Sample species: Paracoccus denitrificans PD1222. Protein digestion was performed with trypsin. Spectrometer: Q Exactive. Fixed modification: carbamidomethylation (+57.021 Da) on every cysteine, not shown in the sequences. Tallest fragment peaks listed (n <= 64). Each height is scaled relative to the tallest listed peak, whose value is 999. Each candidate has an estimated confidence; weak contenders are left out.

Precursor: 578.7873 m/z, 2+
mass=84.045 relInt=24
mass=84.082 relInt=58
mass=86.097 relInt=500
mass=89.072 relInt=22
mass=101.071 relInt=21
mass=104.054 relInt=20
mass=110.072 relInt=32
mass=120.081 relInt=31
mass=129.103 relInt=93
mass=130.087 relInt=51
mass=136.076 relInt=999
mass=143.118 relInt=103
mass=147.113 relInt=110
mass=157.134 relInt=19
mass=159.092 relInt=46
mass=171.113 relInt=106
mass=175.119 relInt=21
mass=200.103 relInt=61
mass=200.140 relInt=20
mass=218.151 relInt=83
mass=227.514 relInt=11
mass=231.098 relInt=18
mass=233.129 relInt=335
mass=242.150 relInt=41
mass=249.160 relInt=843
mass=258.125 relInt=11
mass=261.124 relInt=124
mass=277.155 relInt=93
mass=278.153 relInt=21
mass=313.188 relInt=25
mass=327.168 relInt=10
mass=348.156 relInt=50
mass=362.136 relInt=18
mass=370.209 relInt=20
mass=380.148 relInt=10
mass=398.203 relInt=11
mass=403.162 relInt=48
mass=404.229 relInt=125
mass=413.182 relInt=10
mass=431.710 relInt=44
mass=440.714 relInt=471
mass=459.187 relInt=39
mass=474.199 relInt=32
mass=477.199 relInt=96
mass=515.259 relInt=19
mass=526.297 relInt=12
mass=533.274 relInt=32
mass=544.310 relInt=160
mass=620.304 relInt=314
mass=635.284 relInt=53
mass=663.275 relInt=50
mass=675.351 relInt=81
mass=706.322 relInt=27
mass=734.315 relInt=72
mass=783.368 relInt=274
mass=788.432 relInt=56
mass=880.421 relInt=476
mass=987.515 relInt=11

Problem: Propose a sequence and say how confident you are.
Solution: LYPYSEWAK (confidence 0.99)

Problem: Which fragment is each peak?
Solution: 84.045 [imm E-H2O] | 84.082 [imm K-NH3] | 86.097 [imm L/I] | 129.103 [y1-H2O] | 130.087 [y1-NH3] | 136.076 [imm Y] | 147.113 [y1] | 159.092 [imm W] | 200.140 [y2-H2O] | 218.151 [y2] | 233.129 [int(YP-CO)] | 249.160 [a2] | 258.125 [int(WA)] | 261.124 [int(YP)] | 277.155 [b2] | 348.156 [int(PYS)] | 362.136 [int(YSE-H2O)] | 380.148 [int(YSE)] | 403.162 [int(SEW)] | 404.229 [y3] | 431.710 [y7-H2O++] | 440.714 [y7++] | 474.199 [int(SEWA)] | 477.199 [int(PYSE)] | 515.259 [y4-H2O] | 533.274 [y4] | 620.304 [y5] | 663.275 [int(PYSEW)] | 734.315 [int(PYSEWA)] | 783.368 [y6] | 880.421 [y7]

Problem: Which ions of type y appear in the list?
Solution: y1, y2, y3, y4, y5, y6 and y7.